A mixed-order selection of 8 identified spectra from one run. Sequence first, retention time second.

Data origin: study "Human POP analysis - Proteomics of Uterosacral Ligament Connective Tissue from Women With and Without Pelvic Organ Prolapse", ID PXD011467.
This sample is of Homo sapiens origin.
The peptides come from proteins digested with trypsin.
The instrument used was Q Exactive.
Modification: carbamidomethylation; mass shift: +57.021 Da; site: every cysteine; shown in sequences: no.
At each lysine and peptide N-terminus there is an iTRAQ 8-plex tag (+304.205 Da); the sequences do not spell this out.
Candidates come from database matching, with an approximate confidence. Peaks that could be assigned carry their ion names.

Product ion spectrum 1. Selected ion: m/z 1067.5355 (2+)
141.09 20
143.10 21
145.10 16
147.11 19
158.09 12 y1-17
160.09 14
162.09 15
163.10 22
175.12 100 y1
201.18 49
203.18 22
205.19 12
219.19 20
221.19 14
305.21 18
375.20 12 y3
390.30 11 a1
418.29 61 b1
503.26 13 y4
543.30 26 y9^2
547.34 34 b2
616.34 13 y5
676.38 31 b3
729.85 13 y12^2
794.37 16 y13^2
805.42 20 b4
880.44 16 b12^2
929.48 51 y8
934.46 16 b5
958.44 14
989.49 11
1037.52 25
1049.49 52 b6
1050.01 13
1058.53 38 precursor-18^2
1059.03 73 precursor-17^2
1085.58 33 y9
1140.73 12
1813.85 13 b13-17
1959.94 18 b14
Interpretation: LEEEEDRGQQLQAER
Probability: 0.99
RT: 32.2 min

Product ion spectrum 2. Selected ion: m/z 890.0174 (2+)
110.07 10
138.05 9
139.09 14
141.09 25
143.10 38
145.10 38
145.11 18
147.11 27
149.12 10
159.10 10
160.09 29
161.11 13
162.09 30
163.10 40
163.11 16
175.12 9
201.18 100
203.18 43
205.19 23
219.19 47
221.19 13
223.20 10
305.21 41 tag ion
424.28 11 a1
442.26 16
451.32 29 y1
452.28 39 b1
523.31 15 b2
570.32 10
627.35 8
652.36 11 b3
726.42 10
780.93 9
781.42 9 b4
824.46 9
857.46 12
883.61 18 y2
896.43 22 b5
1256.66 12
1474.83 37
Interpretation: FAEEDKK
Probability: 0.99
RT: 25.5 min

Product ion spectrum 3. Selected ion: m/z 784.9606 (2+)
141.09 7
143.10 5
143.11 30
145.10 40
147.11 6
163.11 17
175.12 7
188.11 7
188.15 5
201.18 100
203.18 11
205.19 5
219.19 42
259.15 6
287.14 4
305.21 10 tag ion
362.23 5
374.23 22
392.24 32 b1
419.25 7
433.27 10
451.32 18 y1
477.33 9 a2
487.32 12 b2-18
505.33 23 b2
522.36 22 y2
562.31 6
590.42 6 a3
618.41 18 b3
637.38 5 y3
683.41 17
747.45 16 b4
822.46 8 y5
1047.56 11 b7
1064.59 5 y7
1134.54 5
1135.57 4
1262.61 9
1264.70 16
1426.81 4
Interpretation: SLLEGQDAK
Probability: 0.99
RT: 29.7 min

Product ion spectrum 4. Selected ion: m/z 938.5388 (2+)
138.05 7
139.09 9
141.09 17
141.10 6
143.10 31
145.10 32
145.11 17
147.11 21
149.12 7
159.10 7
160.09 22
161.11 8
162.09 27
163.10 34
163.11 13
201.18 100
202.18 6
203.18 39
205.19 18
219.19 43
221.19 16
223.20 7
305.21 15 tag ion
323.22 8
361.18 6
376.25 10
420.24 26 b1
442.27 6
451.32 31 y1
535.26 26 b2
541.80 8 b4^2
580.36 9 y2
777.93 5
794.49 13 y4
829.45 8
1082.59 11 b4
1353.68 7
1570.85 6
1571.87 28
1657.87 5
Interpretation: DDKDTIEK
Probability: 0.99
RT: 22.5 min

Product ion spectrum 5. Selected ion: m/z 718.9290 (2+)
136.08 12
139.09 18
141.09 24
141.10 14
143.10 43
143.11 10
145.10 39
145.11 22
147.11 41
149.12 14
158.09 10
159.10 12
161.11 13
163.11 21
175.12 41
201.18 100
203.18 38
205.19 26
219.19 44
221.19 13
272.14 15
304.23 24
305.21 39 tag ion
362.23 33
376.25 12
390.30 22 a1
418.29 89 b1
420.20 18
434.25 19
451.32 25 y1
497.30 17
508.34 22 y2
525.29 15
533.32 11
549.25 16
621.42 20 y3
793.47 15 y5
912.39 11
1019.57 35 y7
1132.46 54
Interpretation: LPEGDLGK
Probability: 0.98
RT: 34.5 min

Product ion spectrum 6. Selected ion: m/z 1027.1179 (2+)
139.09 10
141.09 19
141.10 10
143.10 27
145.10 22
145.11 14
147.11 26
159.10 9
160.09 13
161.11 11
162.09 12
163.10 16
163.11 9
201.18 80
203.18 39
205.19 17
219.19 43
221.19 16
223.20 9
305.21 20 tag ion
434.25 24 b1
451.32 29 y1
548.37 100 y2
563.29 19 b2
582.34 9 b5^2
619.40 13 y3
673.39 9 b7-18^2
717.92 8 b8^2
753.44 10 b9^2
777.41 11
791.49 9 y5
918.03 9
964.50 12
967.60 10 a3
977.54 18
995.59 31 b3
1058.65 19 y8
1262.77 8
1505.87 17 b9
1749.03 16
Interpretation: EEKPAVTAAPK
Probability: 0.99
RT: 25.3 min

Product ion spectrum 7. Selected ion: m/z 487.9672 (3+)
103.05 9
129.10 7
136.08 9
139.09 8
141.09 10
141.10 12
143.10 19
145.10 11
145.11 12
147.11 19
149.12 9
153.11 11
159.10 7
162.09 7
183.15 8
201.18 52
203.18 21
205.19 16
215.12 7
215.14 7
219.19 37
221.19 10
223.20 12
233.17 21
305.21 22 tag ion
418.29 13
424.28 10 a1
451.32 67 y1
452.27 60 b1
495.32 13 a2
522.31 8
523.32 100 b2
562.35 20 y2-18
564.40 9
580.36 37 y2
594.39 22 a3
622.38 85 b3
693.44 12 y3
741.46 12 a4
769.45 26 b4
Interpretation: FAVFIEK
Probability: 0.99
RT: 61.6 min

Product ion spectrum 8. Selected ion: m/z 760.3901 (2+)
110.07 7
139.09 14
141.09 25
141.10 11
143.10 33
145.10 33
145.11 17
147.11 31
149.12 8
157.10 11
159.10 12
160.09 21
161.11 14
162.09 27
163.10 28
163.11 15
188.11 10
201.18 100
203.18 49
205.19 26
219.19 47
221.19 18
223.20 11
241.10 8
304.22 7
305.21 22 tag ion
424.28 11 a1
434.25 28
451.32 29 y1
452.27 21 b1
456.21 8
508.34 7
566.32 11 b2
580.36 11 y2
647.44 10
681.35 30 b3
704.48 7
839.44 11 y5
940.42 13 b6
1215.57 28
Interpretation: FNDGSDEK
Probability: 0.99
RT: 21.7 min